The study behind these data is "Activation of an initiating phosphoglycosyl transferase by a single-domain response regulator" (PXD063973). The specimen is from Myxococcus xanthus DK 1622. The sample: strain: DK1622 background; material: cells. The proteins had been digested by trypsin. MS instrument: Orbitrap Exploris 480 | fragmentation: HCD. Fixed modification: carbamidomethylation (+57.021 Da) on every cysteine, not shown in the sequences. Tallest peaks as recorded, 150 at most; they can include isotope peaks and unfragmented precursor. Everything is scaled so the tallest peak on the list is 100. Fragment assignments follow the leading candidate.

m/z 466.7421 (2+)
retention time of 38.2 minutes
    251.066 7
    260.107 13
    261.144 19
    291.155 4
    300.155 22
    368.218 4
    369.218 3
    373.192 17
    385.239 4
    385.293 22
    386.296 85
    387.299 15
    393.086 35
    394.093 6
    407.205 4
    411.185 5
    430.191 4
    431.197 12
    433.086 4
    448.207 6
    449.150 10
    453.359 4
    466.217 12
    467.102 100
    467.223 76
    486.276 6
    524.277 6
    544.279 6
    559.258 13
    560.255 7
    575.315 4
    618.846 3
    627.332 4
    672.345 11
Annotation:
261.144	y2+ +LE
300.155	b3+ +ADL
431.197	b4+ +M
559.258	b5+ +Q
672.345	b6+ +L
373.192	LMQ internal
486.276	LMQL internal
Proposed peptide: ADLMQLLE - secure
PTMs: none
Chemical formula: C40H69N9O14S
Mass error: +1.3 ppm
Intensity explained: 18%
Protein: SNF2/helicase domain protein (MXAN_2258, Q1DA44)
Protein positions: 999-1006